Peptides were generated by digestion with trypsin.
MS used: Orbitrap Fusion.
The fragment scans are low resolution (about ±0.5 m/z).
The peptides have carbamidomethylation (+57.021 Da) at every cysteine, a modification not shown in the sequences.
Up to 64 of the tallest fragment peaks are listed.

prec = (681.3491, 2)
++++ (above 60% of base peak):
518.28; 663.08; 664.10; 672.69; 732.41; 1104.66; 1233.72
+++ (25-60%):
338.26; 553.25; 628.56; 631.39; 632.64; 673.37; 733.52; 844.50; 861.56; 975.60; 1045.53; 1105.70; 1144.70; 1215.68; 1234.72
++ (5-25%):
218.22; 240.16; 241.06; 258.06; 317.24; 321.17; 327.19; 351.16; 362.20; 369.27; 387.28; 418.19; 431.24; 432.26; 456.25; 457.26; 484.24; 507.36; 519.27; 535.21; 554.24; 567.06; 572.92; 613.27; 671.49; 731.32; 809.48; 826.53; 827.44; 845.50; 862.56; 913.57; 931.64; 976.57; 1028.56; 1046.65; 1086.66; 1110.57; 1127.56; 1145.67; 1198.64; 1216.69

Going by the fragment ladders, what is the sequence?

The precursor appears at m/z 681.3491 with charge 2+; its neutral mass is 1360.684 Da.

The y series goes from the C-terminus, and its starting value is water plus a proton (19.018):
y2 218.22: +199.20 = a gap that may be A + K/Q (this step gives no order)
y3 317.24: +99.02 = V
y5 518.28: +201.04 = a gap that may be N + S (this step gives no order)
y6 631.39: +113.11 = L/I
y7 732.41: +101.02 = T
y8 861.56: +129.15 = E
y9 975.60: +114.04 = N
y10 1104.66: +129.06 = E
y11 1233.72: +129.06 = E
Last y ion to MH+: 127.97 = K/Q

b series | from N-terminus | start H+ (1.007):
b ion 387.28: +386.27 = a stretch of undetermined residues
b ion 731.32: +344.04 = a stretch of undetermined residues
b ion 844.50: +113.18 = L/I
b ion 931.64: +87.14 = S
b ion 1045.53: +113.89 = N
b ion 1144.70: +99.17 = V
b ion 1215.68: +70.98 = A
End of the b ladder to MH+ - H2O: 128.00 = K/Q

The spectrum matches KEENETISNVAK, whose calculated mass is 1360.683 Da. Note that the steps do not separate L from I or K from Q.

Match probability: 99%
Peak labels:
y2: 218.22
y3: 317.24
y5: 518.28
y6: 631.39
y7: 732.41
y8: 861.56
y9: 975.60
y10: 1104.66
y11: 1233.72
b3: 387.28
b6: 731.32
b7: 844.50
b8: 931.64
b9: 1045.53
b10: 1144.70
b10^2: 572.92
b11: 1215.68
y10-H2O: 1086.66
b2-H2O: 240.16
b3-H2O: 369.27
b4-NH3: 484.24
b5-NH3: 613.27
b7-H2O: 826.53
b7-NH3: 827.44
b8-H2O: 913.57
b9-NH3: 1028.56
b10-NH3: 1127.56
b11-NH3: 1198.64
y4 or y8^2: 431.24
precursor-H2O^2: 672.69
y5+i: 519.27
y7+i: 733.52
b7+i: 845.50
y8+i: 862.56
y9+i: 976.57
b9+i: 1046.65
y10+i: 1105.70
b10+i: 1145.67
y11+i: 1234.72